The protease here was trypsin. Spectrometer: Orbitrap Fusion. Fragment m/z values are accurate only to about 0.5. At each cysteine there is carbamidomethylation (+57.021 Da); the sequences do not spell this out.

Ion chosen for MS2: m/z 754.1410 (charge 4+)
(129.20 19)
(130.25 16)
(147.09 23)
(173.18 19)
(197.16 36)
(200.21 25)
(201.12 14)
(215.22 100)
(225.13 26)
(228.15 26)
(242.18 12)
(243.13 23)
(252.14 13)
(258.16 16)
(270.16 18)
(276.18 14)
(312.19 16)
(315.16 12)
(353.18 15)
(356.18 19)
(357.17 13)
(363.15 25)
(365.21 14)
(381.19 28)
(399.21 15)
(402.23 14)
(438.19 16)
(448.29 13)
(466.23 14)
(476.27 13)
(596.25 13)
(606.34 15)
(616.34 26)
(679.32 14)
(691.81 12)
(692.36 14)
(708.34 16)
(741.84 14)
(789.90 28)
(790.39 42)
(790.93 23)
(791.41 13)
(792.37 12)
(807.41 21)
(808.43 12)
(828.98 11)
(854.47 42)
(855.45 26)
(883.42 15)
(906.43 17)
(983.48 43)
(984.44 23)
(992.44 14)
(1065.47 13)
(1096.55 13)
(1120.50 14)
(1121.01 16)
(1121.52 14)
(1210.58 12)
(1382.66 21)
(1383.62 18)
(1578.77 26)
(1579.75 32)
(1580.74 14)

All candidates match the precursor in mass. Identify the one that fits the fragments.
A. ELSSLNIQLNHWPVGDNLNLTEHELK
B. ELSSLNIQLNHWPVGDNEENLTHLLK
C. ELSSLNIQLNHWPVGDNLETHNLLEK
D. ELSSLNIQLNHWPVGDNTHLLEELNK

ELSSLNIQLNHWPVGDNLETHNLLEK, labeled C. Ion types: b and y; matched: 15 for A, 16 for B, 18 for C and 14 for D.

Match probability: 99%
Assigned peaks: y1 at 147.09; y2 at 276.18; y5 at 616.34; y7 at 854.47; y8 at 983.48; y9 at 1096.55; y10 at 1210.58; y12 at 1382.66; y12 2+ at 691.81; y13 2+ at 741.84; y14 at 1578.77; y14 2+ at 790.39; y15 2+ at 883.42; y18 2+ at 1065.47; y21 3+ at 828.98; b2 at 243.13; y2-H2O at 258.16; b2-H2O at 225.13; b3-H2O at 312.19; b4-H2O at 399.21; b14-H2O 2+ at 807.41; a2 at 215.22; y7 isotope at 855.45; y8 isotope at 984.44; y12 isotope at 1383.62; y14 isotope at 1579.75